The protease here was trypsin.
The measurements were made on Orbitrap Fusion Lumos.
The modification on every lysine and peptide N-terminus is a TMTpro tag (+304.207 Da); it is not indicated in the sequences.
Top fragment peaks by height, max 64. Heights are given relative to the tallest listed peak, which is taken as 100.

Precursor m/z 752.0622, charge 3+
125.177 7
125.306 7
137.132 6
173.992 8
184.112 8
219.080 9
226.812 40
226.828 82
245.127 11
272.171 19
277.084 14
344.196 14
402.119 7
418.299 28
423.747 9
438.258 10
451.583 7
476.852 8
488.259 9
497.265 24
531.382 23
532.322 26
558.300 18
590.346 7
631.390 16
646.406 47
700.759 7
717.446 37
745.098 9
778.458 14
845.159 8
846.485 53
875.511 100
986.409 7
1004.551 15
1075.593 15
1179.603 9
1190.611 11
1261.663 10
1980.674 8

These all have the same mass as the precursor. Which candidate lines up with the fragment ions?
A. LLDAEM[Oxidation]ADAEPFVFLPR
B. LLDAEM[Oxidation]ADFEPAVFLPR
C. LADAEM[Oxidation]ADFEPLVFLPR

Option: A; peptide: LLDAEM[Oxidation]ADAEPFVFLPR. Per candidate, the matched b and y ions number 15 for A, 12 for B and 4 for C.

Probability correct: 0.99
What each peak is: 272.171 = y2; 532.322 = y4; 631.390 = y5; 778.458 = y6; 875.511 = y7; 438.258 = y7(2+); 1004.551 = y8; 1075.593 = y9; 1190.611 = y10; 1261.663 = y11; 418.299 = b1; 531.382 = b2; 646.406 = b3; 717.446 = b4; 846.485 = b5; 219.080 = internal-M[Oxidation]A; 245.127 = internal-PF; 277.084 = internal-EM[Oxidation]; 344.196 = internal-PFV